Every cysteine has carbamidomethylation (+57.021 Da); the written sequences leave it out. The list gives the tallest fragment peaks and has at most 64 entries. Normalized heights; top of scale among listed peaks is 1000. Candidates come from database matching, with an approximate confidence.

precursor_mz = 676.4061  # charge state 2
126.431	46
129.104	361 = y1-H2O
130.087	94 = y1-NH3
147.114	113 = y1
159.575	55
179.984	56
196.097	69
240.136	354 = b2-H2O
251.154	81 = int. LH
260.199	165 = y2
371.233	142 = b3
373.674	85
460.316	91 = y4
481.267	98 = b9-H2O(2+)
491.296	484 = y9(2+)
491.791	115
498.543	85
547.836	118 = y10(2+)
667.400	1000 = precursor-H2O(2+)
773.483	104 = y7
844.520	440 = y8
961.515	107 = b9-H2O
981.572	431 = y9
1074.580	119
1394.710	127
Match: EKLHAEAISLLK
Chance of being right: 99%
Calculated mass: 1350.7871 Da
Precursor mass error: +7.8 ppm
Taxon: Homo sapiens

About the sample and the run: The sample is from Homo sapiens. Proteins were digested with trypsin. The experiment used HCD for fragmentation.